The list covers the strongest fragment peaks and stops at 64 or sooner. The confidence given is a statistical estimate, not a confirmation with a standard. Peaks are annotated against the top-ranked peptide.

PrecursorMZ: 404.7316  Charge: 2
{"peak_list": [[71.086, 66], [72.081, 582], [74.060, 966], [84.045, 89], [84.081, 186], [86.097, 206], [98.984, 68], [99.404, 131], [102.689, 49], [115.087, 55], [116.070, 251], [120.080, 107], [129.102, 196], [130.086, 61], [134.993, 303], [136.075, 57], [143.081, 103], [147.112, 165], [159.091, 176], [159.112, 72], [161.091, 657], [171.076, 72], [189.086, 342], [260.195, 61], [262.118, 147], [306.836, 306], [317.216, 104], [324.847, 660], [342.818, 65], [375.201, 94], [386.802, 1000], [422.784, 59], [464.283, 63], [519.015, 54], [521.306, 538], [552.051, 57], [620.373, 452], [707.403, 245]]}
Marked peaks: 147.11 (y1 +K), 260.20 (y2 +L), 317.22 (y3 +G), 464.28 (y4 +F), 521.31 (y5 +G), 620.37 (y6 +V), 707.40 (y7 +S), 189.09 (b2 +TS), 129.10 (y1-H2O), 130.09 (y1-NH3), 171.08 (b2-H2O), 74.06 (a1), 161.09 (a2), 262.12 (internal-GFG), 375.20 (internal-GFGL), 72.08 (V immonium), 84.08 (K-NH3 immonium), 86.10 (L/I immonium), 120.08 (F immonium)
First choice: TSVGFGLK (99%)
Theoretical neutral mass: 807.4491 Da
Matched intensity: 59%
Bonds covered: 7 of 7
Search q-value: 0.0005
Precursor neutral mass: 807.449 Da

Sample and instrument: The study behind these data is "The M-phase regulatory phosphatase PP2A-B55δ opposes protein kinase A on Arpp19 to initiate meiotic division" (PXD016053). This sample is of Xenopus laevis origin. Cleaved with trypsin. Instrument for these spectra: Q Exactive Plus.